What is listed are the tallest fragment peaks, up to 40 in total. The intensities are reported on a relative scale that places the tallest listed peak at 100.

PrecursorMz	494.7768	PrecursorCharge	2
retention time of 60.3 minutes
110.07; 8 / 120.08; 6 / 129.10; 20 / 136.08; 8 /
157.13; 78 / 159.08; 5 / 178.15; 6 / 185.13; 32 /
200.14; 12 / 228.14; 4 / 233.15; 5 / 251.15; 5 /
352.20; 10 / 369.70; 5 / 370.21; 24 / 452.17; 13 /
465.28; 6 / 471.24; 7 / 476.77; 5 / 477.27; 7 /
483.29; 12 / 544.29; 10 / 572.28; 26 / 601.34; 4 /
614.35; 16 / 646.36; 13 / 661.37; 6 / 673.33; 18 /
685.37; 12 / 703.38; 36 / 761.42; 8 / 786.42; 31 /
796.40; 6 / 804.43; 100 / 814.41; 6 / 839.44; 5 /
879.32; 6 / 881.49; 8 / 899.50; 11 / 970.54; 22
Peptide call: ALTGYLHTI (99%)
Mods: none; Elemental formula: C46H73N11O13; Mass error: +0.1 ppm; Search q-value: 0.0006; Neutral mass: 987.539 Da; Stretches of unproven order: A1-L2, T8-I9
Peak annotations:
- imm(H), 110.07
- imm(Y), 136.08
- a2, 157.13
- internal-TG, 159.08
- b2, 185.13
- y2, 233.15
- internal-LH, 251.15
- y3-18, 352.20
- b7-18^2, 369.70
- y3, 370.21
- y4-18, 465.28
- internal-GYLH, 471.24
- y4, 483.29
- b6-18, 601.34
- y5, 646.36
- y6-18, 685.37
- y6, 703.38
- y7-18, 786.42
- y7, 804.43
- b8-18, 839.44
- y8-18, 899.50

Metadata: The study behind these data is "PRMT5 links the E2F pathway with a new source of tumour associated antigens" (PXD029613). organism=Homo sapiens. Sample conditions: strain: HCT116; material: colon cancer cells. Digestion protocol: none (no protease). The data come from Orbitrap Fusion Lumos.